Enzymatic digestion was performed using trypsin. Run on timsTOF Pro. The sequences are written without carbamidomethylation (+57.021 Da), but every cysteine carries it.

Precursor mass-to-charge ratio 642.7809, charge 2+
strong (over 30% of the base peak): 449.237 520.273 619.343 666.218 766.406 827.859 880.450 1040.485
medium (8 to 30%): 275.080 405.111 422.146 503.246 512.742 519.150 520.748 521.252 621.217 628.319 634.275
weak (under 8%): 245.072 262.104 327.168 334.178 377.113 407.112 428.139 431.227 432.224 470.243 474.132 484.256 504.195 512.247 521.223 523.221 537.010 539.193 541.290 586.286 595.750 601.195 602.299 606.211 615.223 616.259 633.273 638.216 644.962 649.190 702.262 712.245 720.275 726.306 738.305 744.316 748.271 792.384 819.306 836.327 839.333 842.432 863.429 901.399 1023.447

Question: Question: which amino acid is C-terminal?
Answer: Residue: lysine (K).

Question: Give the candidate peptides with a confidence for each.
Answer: DECNFVASTNK
Confidence in the match: 99%
Alternative assignments: none found

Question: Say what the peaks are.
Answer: 520.273 is y5 | 619.343 is y6 | 766.406 is y7 | 880.450 is y8 | 1040.485 is y9 | 449.237 is y4 | 666.218 is b5 | 519.150 is b4 | 503.246 is y5-NH3 | 275.080 is int CN | 634.275 is precursor-NH3 2+ | 405.111 is b3 | 520.748 is y9 2+ | 836.327 is b7 | 245.072 is b2 | 649.190 is b5-NH3 | 431.227 is y4-H2O | 1023.447 is y9-NH3 | 748.271 is b6-NH3 | 863.429 is y8-NH3 | 819.306 is b7-NH3 | 377.113 is a3 | 432.224 is y8-NH3 2+

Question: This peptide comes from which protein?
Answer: Thioredoxin domain-containing protein (EDS130_LOCUS21348, A0A814QHJ9, Adineta ricciae), residues 180 to 190.